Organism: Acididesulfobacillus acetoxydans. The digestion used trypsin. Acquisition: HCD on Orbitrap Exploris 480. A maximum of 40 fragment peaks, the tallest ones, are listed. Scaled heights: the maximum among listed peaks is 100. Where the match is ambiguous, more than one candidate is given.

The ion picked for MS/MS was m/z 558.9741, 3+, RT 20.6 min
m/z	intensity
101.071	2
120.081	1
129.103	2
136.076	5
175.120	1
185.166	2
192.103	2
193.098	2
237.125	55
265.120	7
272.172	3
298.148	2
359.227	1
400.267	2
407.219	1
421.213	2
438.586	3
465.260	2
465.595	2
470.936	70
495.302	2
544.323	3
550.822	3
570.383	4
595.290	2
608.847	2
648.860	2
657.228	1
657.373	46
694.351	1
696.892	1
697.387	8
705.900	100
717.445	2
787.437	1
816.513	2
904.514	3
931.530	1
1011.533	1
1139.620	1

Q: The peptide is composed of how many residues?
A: Residues: 14.

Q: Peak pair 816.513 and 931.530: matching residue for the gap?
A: The residue mass of aspartate (D) is 115.027, which matches the gap of 115.017.

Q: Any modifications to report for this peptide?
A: No, none.

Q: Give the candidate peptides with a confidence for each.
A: TYPPERDVFGLKPR - 99%

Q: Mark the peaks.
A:
120.081 imm F
136.076 imm Y
175.120 y1+
237.125 a2+
265.120 b2+
272.172 y2+
359.227 y6++
400.267 y3+
438.586 y11+++
470.936 y12+++
544.323 y9++
570.383 y5+
595.290 int(PPERD)
608.847 y10++
648.860 y11-NH3++
657.373 y11++
694.351 int(PPERDV)
696.892 y12-H2O++
697.387 y12-NH3++
705.900 y12++
717.445 y6+
787.437 y13++
816.513 y7+
931.530 y8+